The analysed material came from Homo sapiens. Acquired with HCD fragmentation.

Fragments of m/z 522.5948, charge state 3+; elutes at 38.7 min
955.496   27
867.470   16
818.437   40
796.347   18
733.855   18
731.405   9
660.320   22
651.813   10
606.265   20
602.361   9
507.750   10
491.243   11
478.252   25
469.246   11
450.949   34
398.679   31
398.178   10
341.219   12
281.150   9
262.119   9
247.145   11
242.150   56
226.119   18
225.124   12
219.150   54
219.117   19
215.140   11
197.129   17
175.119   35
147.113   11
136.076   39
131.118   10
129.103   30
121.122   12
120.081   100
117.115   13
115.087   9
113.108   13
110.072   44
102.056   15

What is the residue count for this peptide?
It contains 13 residues.

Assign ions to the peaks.
175.119 → y1
602.361 → y5
731.405 → y6
818.437 → y7
955.496 → y8
478.252 → y8^2+
660.320 → y11^2+
733.855 → y12^2+
247.145 → b2
469.246 → y8-H2O^2+
651.813 → y11-NH3^2+
219.150 → a2
262.119 → int(FN)
102.056 → imm E
110.072 → imm H
120.081 → imm F
136.076 → imm Y

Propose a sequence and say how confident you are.
VFNSYHSETNIVR
Probability: 99%

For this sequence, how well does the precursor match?
The m/z should be 522.5951 in theory, so the error is -0.5 ppm.

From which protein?
Glycine dehydrogenase (decarboxylating), mitochondrial (GLDC, P23378), residues 524 to 536.